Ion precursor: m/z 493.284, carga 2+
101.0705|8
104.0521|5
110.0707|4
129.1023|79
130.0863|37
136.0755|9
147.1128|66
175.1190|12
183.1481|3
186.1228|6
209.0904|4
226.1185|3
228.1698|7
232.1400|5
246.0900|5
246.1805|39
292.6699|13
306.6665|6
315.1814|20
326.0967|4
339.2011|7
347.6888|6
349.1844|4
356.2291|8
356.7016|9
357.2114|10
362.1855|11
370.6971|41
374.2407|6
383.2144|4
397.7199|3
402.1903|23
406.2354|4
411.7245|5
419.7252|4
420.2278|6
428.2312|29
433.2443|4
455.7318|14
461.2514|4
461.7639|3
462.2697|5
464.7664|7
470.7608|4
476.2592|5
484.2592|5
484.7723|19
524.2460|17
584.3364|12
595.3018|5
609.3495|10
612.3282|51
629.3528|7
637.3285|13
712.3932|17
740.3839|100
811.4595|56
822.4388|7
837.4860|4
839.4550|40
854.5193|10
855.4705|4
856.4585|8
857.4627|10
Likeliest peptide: MNRPIQVK (high, 99%)
Modifications: none
Monoisotopic mass: 984.5539 Da
Observed mass: 984.553 Da
Explained peaks: {"b(6)": 740.38, "y(1)-H2O": 129.10, "y(1)": 147.11, "a(7)": 811.46, "b(5)": 612.33, "b(6)++": 370.70, "b(7)": 839.46, "y(2)": 246.18, "y(1)-NH3": 130.09, "b(3)": 402.19, "precursor-NH3++": 484.77, "a(6)": 712.39, "a(5)": 584.34, "b(6)-NH3++": 362.19, "y(7)": 854.52, "y(3)-NH3": 357.21, "imm(Q)": 101.07, "y(3)-H2O": 356.23, "internal PIQ": 339.20, "y(2)-H2O": 228.17, "b(5)++": 306.67, "b(7)++": 420.23, "y(3)": 374.24, "imm(M)": 104.05, "b(5)-NH3": 595.30, "b(2)": 246.09, "y(7)-NH3": 837.49}

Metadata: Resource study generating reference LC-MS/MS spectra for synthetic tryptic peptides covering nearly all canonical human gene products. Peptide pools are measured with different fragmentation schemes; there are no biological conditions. Sample conditions: run type: standard. Tandem mass spectra were obtained by HCD. The sample consists of synthetic peptides.